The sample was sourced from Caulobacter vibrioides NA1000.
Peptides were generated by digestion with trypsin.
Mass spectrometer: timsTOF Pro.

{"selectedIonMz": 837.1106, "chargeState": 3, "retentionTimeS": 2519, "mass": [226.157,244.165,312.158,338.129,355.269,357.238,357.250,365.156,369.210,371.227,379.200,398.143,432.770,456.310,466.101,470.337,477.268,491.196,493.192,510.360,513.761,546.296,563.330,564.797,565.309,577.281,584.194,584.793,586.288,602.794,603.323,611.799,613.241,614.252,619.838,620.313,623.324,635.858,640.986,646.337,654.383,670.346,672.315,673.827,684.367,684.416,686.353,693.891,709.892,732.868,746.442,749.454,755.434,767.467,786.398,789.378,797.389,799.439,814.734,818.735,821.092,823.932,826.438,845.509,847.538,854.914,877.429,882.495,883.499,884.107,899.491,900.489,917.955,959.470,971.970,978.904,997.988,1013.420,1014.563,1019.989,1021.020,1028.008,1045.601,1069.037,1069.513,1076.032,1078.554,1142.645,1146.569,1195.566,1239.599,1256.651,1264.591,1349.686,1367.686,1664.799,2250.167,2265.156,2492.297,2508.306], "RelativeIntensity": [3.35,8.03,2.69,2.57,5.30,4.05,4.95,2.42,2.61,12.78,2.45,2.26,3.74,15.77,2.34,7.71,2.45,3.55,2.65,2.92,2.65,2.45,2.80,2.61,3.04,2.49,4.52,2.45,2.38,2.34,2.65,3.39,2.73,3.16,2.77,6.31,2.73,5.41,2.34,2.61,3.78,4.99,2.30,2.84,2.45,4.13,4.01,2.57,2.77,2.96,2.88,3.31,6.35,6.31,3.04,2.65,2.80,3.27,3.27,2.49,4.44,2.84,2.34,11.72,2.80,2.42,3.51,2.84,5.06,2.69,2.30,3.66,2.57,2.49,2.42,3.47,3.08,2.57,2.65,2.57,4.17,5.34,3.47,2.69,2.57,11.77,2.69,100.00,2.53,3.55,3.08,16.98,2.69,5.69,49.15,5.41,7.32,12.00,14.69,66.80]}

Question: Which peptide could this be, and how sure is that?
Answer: IKITPDVDADGNQPEAVEFLIPK - 99%

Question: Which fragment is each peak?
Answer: 244.165 is y2, 355.269 is b3, 357.250 is y3, 456.310 is b4, 470.337 is y4, 477.268 is b9++, 611.799 is b12-NH3++, 613.241 is int(PDVDAD), 620.313 is b12++, 635.858 is y11++, 684.367 is y12-NH3++, 732.868 is b14++, 746.442 is y6, 749.454 is b7-H2O, 767.467 is b7, 797.389 is b15++, 845.509 is y7, 882.495 is b8, 1045.601 is y9, 1069.037 is y20-H2O++, 1069.513 is y20-NH3++, 1142.645 is y10, 1239.599 is b12, 1349.686 is b13-H2O, 1367.686 is b13, 1664.799 is b16, 2250.167 is y21-H2O

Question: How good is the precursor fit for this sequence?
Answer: The computed m/z is 837.1110; the error is therefore -0.5 ppm.

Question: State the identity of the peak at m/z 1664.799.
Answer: m/z 1664.799 is due to b16, that is, the first 16 residues (IKITPDVDADGNQPEA), charge 1+.

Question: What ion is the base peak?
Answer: The peak at m/z 1142.645 is y10: the last 10 residues (PEAVEFLIPK), charge 1+.